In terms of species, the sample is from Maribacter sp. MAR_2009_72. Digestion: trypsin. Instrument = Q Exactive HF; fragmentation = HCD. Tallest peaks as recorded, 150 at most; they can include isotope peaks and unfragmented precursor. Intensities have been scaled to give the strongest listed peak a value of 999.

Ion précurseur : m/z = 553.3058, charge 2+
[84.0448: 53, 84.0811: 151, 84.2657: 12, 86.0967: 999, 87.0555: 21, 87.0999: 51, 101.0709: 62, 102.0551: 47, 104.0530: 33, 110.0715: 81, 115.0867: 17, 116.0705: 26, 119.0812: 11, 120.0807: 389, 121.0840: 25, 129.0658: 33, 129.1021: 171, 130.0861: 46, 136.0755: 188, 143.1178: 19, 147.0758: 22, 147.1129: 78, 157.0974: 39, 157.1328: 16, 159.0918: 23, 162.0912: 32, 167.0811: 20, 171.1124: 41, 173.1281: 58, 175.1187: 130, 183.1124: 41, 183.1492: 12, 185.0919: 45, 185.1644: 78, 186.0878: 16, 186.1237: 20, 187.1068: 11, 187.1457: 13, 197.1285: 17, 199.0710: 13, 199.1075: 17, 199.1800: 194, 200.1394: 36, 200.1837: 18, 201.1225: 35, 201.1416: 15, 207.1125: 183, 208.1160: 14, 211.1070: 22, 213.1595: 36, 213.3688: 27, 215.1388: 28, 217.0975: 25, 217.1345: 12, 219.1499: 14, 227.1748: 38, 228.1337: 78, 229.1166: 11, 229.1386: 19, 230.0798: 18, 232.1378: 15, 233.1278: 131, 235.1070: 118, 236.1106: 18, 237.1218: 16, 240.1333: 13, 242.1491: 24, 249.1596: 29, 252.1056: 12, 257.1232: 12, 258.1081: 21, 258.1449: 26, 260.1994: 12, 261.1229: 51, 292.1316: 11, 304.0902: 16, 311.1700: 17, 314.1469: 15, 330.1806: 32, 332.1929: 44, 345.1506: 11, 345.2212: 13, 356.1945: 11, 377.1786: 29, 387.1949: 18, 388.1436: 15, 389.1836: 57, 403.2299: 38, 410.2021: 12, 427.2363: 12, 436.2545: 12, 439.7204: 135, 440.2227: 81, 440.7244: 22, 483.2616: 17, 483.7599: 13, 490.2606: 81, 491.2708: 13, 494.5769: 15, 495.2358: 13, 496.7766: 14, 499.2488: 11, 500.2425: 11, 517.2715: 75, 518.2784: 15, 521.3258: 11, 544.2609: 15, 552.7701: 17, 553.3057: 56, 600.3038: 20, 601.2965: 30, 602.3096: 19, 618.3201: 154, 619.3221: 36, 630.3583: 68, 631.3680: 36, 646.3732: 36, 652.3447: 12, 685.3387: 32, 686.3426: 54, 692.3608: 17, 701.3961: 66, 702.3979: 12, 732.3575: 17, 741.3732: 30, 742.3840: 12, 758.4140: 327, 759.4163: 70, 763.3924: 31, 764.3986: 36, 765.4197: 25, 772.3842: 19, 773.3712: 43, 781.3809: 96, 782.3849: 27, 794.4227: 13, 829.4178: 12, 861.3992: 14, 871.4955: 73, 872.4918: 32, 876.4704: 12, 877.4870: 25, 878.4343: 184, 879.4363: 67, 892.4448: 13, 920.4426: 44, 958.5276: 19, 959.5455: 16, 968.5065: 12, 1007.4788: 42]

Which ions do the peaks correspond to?
147.1129 -> y1 +K, 332.1929 -> y3 +GQ, 403.2299 -> y4 +A, 517.2715 -> y5 +N, 630.3583 -> y6 +I, 701.3961 -> y7 +A, 758.4140 -> y8 +G, 871.4955 -> y9 +I, 436.2545 -> y9(2+), 958.5276 -> y10 +S, 235.1070 -> b2 +FS, 129.1021 -> y1-H2O, 130.0861 -> y1-NH3, 258.1449 -> y2-NH3, 500.2425 -> y5-NH3, 217.0975 -> b2-H2O, 330.1806 -> b3-H2O, 686.3426 -> b7-NH3, 207.1125 -> a2, 553.3057 -> p(2+), 129.0658 -> internal GA, 143.1178 -> internal IG-CO, 171.1124 -> internal IG, 173.1281 -> internal SI-CO, 183.1124 -> internal SI-H2O, 186.0878 -> internal NA, 200.1394 -> internal IN-CO, 201.1225 -> internal SI, 228.1337 -> internal IN, 242.1491 -> internal IGA, 257.1232 -> internal AGQ, 356.1945 -> internal GAIN, 84.0448 -> immonium Q-NH3, 84.0811 -> immonium K-NH3, 86.0967 -> immonium L/I, 87.0555 -> immonium N, 101.0709 -> immonium Q, 120.0807 -> immonium F, 87.0999 -> immonium L/I+i, 121.0840 -> immonium F+i, 208.1160 -> a2+i, 229.1386 -> internal IN+i, 236.1106 -> b2+i, 518.2784 -> y5+i, 702.3979 -> y7+i, 759.4163 -> y8+i, 872.4918 -> y9+i

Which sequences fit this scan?
FSIGAINAGQK 99%

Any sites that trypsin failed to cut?
It has none.

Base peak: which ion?
mz=86.0967; ion=immonium L/I; description=the immonium ion of leucine or isoleucine